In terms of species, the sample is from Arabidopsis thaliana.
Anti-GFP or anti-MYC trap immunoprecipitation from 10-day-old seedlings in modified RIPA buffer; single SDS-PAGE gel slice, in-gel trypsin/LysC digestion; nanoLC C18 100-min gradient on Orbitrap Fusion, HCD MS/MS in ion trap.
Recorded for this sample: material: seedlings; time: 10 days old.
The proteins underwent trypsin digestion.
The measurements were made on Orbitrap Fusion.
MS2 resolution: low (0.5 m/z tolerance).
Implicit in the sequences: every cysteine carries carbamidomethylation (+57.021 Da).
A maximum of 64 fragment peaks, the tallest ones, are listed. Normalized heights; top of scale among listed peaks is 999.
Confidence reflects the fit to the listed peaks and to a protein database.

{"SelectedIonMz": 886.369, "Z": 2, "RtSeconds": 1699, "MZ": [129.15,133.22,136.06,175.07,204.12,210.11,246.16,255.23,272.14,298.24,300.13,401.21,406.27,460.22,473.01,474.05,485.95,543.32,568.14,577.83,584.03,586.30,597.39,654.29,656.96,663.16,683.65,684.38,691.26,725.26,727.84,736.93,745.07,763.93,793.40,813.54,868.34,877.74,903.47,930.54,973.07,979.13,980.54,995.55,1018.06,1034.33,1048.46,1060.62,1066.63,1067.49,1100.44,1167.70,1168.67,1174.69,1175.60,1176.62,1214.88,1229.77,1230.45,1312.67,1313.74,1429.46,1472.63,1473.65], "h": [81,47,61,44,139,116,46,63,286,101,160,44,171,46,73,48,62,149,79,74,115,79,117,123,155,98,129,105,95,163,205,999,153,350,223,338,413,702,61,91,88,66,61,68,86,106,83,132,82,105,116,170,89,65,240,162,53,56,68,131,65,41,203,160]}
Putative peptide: WICHDWSDEHCVK (near certain)
Chemical formula: C77H106N22O23S2 | Monoisotopic mass: 1770.7243 Da | Share of listed intensity explained: 60% | Bonds covered: 10 of 12 | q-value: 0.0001
Fragment assignments:
129.15 y1-18
246.16 y2
272.14 a2
300.13 b2
406.27 y3
460.22 b3
543.32 y4
597.39 b4
654.29 y5-18
656.96 y10(2+)
684.38 a5
727.84 y11-18(2+)
736.93 y11(2+)
763.93 b11(2+)
793.40 y12(2+)
813.54 b12(2+)
877.74 p-18(2+)
1060.62 y8
1100.44 b8
1175.60 y9
1176.62 y9 M+1
1312.67 y10
1313.74 y10 M+1
1472.63 y11
1473.65 y11 M+1